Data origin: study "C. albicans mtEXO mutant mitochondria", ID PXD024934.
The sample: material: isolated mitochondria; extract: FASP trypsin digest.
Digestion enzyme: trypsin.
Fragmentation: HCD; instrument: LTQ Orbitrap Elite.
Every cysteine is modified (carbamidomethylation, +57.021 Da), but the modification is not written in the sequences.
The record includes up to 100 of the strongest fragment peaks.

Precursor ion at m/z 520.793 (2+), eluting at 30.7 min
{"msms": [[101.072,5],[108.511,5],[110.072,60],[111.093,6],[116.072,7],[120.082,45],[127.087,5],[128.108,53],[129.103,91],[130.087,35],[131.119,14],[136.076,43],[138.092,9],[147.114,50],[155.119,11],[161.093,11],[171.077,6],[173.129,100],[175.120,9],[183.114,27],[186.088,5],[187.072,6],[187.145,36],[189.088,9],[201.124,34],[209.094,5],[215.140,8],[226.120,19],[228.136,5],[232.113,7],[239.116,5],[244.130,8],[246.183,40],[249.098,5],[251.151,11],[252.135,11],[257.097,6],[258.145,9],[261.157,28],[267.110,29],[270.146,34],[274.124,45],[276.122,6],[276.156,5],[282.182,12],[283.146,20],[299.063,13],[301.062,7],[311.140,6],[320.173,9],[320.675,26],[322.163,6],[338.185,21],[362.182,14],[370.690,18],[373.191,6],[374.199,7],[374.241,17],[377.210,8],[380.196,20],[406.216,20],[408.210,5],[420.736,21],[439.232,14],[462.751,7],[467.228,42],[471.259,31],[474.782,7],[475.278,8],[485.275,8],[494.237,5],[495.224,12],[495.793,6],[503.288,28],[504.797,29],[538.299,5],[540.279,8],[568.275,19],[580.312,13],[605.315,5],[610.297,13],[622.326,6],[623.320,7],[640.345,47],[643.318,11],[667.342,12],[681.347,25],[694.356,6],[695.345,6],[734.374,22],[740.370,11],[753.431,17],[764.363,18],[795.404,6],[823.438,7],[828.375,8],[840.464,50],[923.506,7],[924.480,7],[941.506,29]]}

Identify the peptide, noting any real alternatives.
VTSLHELNK [99%]

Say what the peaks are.
- 147.114: y_1
- 261.157: y_2
- 374.241: y_3
- 503.288: y_4
- 640.345: y_5
- 320.675: y_5++
- 753.431: y_6
- 840.464: y_7
- 420.736: y_7++
- 941.506: y_8
- 471.259: y_8++
- 201.124: b_2
- 538.299: b_5
- 667.342: b_6
- 129.103: y_1-H2O
- 130.087: y_1-NH3
- 244.130: y_2-NH3
- 485.275: y_4-H2O
- 622.326: y_5-H2O
- 623.320: y_5-NH3
- 823.438: y_7-NH3
- 923.506: y_8-H2O
- 924.480: y_8-NH3
- 462.751: y_8-NH3++
- 183.114: b_2-H2O
- 270.146: b_3-H2O
- 439.232: b_8-NH3++
- 173.129: a_2
- 161.093: internal-TS-CO
- 171.077: internal-TS-H2O
- 189.088: internal-TS
- 228.136: internal-LN
- 239.116: internal-HE-CO
- 249.098: internal-HE-H2O
- 251.151: internal-LH
- 267.110: internal-HE
- 320.173: internal-SLH-H2O
- 338.185: internal-SLH
- 362.182: internal-LHE-H2O
- 380.196: internal-LHE
- 467.228: internal-SLHE
- 494.237: internal-HELN
- 110.072: immonium H

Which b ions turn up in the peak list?
b2, b5 and b6.

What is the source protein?
Mitochondrial thiamine pyrophosphate carrier 1 (YHM1, A0A1D8PPR4), residues 50 to 58.

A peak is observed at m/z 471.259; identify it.
m/z 471.259 = y_8++; the last 8 residues (TSLHELNK), charge 2+.

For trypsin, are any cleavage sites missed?
Missed cleavages: none.